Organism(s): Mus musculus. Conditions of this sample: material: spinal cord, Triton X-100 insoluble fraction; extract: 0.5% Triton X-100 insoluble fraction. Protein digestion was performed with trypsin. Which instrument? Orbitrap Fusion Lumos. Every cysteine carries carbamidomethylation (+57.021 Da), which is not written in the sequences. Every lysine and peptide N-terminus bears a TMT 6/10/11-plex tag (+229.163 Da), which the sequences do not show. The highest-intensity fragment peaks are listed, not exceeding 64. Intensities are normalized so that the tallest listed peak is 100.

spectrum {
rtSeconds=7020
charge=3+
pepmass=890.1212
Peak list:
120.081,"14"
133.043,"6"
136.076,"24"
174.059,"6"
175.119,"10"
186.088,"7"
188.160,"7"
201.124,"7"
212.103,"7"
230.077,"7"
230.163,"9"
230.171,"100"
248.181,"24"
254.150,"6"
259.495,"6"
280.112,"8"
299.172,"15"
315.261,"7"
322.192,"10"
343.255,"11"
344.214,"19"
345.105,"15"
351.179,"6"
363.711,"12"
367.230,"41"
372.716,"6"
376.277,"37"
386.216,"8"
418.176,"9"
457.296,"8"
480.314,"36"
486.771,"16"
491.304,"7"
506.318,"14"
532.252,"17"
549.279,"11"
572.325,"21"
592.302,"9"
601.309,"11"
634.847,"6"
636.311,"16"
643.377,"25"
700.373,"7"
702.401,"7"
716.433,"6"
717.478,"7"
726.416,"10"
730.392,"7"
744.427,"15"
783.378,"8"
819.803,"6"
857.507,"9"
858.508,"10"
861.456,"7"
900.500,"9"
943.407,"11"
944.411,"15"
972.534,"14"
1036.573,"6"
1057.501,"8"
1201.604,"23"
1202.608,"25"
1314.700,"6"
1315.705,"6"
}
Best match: HLYTLDGGDIINALCFSPNRY
Confidence: confident, 99%
Backbone bonds with an ion: 12 of 20
Protein: Small ribosomal subunit protein RACK1 (Rack1, P68040)
Protein's organism: Mus musculus
Cleavage: one end was not made by the enzyme
Labelled peaks: y4 at 549.279; y5 +S at 636.311; y6 +F at 783.378; y7 +C at 943.407; b1 +H at 367.230; b2 +L at 480.314; b3 +Y at 643.377; b3++ at 322.192; b4 +T at 744.427; b4++ at 372.716; b5 +L at 857.507; b6 +D at 972.534; b6++ at 486.771; b9 +GGD at 1201.604; b9++ at 601.309; b10 +I at 1314.700; y4-NH3 at 532.252; b4-H2O at 726.416; b4-H2O++ at 363.711; b9-H2O++ at 592.302; a4 at 716.433; int(DGG) at 230.077; int(INA) at 299.172; int(DGGD) at 345.105; F immonium at 120.081; C(cam) immonium at 133.043; Y immonium at 136.076; whole tag at 230.171; b5 M+1 at 858.508; b9 M+1 at 1202.608; b10 M+1 at 1315.705